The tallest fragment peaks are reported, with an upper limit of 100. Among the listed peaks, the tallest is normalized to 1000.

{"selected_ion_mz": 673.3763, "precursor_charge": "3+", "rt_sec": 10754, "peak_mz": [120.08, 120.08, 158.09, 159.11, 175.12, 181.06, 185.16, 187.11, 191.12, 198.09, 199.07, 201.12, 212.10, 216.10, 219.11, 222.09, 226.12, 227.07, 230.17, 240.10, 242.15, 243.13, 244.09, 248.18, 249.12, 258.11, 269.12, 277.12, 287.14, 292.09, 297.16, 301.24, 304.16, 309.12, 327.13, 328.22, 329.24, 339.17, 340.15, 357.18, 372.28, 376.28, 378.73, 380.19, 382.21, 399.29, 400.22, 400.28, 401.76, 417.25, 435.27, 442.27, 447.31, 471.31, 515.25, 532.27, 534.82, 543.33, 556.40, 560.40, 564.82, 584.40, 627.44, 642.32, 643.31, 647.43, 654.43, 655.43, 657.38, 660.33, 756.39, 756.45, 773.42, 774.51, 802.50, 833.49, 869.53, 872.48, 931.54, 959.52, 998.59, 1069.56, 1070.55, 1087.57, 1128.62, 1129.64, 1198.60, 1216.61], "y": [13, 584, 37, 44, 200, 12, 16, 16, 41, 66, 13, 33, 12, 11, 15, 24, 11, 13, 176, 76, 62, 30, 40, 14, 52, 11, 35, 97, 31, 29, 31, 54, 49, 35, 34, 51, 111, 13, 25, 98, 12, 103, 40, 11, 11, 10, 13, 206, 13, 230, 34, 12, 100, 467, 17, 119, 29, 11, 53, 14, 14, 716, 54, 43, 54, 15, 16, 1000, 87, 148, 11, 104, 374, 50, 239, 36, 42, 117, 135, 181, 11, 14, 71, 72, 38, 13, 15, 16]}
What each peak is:
175.12	y1
304.16	y2
417.25	y3
532.27	y4
660.33	y5
773.42	y6
872.48	y7
959.52	y8
1087.57	y9
1216.61	y10
329.24	b1
400.28	b2
471.31	b3
584.40	b4
655.43	b5
802.50	b6
931.54	b7
158.09	y1-17
287.14	y2-17
400.22	y3-17
515.25	y4-17
642.32	y5-18
643.31	y5-17
756.39	y6-17
1069.56	y9-18
1070.55	y9-17
1198.60	y10-18
1128.62	b9-18
301.24	a1
372.28	a2
556.40	a4
627.44	a5
774.51	a6
159.11	int SV-28
187.11	int SV
191.12	int AF-28
198.09	int QS-18
216.10	int QS
219.11	int AF
240.10	int EQ-18
242.15	int LQ
243.13	int LE
244.09	int QD
249.12	int FE-28
258.11	int EQ
277.12	int FE
357.18	int LQD
120.08	F immonium
230.17	intact tag
Shortlist:
1. (tmt)-VAALAFEQSVLQDLER [0.99]
Elemental formula: C87[13C]4H149N22[15N]O28 | Calculated mass: 2017.1047 Da | Backbone bonds with an ion: 15 of 15 | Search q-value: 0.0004 | Protein: Ras-related protein Rab-36 (RAB36, O95755) | Location: 217-232 | Protein's organism: Homo sapiens | Neutral mass: 2017.107 Da | Stretches of unproven order: none

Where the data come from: The origin of the sample is Homo sapiens. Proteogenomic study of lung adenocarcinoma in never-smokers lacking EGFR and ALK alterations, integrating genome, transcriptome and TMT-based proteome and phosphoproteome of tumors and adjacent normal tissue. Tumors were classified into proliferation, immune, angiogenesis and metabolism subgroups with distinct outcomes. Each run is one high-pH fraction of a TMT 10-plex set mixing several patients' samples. The sample: material: lung tissue; clinical group: never-smoker lung adenocarcinoma without EGFR or ALK alteration; extract: tryptic peptides, high-pH reversed-phase fraction, global proteome; fraction: 22. Protease for the digest: trypsin. Setup: Q Exactive, HCD.